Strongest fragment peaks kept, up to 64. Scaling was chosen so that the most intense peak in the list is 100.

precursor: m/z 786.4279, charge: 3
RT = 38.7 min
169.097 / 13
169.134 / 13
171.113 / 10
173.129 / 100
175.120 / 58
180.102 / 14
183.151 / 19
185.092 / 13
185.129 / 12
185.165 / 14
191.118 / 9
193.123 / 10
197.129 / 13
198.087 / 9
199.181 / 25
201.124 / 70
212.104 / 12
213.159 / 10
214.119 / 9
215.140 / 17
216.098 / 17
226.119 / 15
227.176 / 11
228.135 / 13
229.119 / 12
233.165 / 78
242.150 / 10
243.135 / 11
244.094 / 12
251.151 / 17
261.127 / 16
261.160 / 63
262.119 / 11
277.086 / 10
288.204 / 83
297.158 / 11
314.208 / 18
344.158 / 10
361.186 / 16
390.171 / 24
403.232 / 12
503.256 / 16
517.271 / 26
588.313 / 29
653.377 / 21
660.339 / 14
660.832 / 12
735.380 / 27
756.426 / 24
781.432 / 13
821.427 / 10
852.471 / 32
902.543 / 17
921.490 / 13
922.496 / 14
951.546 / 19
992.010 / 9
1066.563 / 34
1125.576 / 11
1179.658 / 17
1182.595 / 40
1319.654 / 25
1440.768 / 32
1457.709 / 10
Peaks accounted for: {"y1": 175.12, "internal GIG": 228.14, "a2": 233.17, "internal AGI": 242.15, "b2": 261.16, "internal GGF": 262.12, "y2": 288.20, "y3": 403.23, "y5": 653.38, "y6": 781.43, "y7": 852.47, "b18++": 921.49, "y8": 951.55, "y9": 1066.56, "y10": 1179.66, "y13": 1440.77}
Top candidate: FLVNTTAGIGGFIDVAQHLDLR
How sure: 99%
Modified residues: none
Explained intensity: 37%
Cleavages seen: 12 of 21
Protein: Putative VacJ-like lipoprotein (NITMOv2_4549, A0A0K2GJ00)
Residues: 156-177
Observed mass: 2356.262 Da
Residues whose order the peaks leave open: F1-L2, V3-I9, G10-F12

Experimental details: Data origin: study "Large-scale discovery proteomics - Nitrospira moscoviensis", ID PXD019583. This one is from Nitrospira moscoviensis. Experimental condition: strain: M-1; genome: NZ_CP011801.1; material: cells; medium: NOB mineral salts medium with nitrite; setting: membrane bioreactor, steady state; extract: membrane protein fraction (DDM solubilised). Protease: trypsin. Instrument of acquisition: Q Exactive.